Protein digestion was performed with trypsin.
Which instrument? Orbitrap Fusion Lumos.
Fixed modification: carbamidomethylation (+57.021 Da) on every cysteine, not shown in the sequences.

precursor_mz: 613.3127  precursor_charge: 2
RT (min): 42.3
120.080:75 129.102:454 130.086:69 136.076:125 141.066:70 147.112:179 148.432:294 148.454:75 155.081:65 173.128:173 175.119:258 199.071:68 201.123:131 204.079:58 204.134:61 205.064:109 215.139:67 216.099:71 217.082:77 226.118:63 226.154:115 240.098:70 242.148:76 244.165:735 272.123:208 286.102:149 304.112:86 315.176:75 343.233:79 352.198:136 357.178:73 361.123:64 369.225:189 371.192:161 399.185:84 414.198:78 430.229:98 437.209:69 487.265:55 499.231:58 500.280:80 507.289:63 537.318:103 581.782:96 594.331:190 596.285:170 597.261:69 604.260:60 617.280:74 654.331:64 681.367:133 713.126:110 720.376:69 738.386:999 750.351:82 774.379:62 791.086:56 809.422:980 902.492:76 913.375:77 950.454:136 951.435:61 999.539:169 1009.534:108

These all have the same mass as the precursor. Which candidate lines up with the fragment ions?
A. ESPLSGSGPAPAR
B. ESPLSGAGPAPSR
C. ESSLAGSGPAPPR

C - ESSLAGSGPAPPR. Matched b and y ion counts: 3 for A, 3 for B and 10 for C.

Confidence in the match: near certain
Peak annotations: y1 175.119, b2-H2O 199.071, int(AGS) 216.099, b2 217.082, int(GPA) 226.118, int(LAG) 242.148, b3-H2O 286.102, b3 304.112, y3-NH3 352.198, y3 369.225, b4-H2O 399.185, y5 537.318, y6 594.331, y7 681.367, y8-H2O 720.376, y8 738.386, y9 809.422, y11 1009.534